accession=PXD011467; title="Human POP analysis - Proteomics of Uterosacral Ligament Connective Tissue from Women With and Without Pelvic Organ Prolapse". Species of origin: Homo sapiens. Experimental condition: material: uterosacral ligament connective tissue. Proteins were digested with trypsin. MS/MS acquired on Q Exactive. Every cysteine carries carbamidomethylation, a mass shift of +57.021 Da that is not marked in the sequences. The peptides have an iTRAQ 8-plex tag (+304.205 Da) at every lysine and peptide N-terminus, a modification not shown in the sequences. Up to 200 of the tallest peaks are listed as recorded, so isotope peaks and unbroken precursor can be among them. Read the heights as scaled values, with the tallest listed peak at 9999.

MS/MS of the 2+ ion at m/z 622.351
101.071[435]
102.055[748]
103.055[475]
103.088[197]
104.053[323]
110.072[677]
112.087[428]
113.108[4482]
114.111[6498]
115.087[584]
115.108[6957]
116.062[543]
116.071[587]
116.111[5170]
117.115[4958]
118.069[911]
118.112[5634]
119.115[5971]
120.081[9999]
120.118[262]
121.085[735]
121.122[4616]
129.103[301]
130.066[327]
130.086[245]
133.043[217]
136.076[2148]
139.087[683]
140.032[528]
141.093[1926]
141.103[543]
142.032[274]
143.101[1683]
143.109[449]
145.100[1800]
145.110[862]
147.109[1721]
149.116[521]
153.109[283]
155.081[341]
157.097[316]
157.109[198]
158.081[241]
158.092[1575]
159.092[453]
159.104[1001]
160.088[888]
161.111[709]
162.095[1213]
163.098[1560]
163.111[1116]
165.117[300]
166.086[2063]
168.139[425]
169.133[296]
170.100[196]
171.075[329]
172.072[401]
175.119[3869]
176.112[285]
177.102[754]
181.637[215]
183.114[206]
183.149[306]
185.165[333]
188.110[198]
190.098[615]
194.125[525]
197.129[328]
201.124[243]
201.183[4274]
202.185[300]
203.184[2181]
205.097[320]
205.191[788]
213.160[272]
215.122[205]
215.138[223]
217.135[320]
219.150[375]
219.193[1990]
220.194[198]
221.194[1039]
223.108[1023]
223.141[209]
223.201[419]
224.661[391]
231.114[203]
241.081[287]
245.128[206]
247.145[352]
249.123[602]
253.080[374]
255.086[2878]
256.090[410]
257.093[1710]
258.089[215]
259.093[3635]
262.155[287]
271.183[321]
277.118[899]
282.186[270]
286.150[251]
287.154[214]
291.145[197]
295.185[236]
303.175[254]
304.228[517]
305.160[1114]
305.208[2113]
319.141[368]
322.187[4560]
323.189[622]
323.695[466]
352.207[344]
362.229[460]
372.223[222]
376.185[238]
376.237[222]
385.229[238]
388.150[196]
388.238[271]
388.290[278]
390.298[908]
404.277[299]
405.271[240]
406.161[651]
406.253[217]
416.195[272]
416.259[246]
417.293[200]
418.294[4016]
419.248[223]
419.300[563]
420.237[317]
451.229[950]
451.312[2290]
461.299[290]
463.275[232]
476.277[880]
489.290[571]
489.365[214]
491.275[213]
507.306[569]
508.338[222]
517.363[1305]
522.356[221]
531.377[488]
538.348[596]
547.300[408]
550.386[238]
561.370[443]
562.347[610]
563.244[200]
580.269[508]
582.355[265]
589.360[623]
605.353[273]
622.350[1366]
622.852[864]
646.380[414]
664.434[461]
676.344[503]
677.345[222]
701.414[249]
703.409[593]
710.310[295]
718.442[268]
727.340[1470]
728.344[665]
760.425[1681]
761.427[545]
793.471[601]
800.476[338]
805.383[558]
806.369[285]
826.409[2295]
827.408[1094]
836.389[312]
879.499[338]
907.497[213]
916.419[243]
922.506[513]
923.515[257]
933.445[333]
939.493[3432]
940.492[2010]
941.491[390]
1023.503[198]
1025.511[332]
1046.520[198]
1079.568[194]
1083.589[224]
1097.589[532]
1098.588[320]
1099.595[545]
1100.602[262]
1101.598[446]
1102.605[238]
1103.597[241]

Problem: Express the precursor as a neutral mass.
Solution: The m/z less the proton mass (1.00728), all multiplied by 2, is 1242.687 Da.

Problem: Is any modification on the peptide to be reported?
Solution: Yes. Modification entry: deamidation on Q4.

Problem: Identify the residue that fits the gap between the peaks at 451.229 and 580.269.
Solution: Subtraction gives 129.040, which matches the residue mass of glutamine (Q) with deamidation (129.043).

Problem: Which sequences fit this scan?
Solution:
  IVFQ(+0.98)EFR (prob. 99%)

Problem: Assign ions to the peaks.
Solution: 102.055 imm E, 112.087 imm R-NH3, 113.108 tag reporter, 114.111 tag reporter, 115.108 tag reporter, 116.111 tag reporter, 117.115 tag reporter, 118.112 tag reporter, 119.115 tag reporter, 120.118 tag reporter, 121.122 tag reporter, 157.109 y1-H2O, 158.092 y1-NH3, 175.119 y1, 305.160 y2-NH3, 322.187 y2, 323.189 y2 isotope, 376.185 VFQ(+0.98) internal, 388.150 FQ(+0.98)E-H2O internal, 390.298 a1, 406.161 FQ(+0.98)E internal, 418.294 b1, 419.300 b1 isotope, 451.229 y3, 489.365 a2, 517.363 b2, 563.244 y4-NH3, 580.269 y4, 622.350 prec++, 622.852 prec++ isotope, 664.434 b3, 710.310 y5-NH3, 727.340 y5, 728.344 y5 isotope, 793.471 b4, 826.409 y6, 827.408 y6 isotope, 922.506 b5, 923.515 b5 isotope

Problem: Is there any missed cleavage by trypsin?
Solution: No site was missed.

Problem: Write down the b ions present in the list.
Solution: b1, b2, b3, b4 and b5.

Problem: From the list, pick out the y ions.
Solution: y1, y2, y3, y4, y5 and y6.

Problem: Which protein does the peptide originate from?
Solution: Myosin-10 (MYH10, P35580), residues 719 to 725; number of other genes with the same peptide: 1.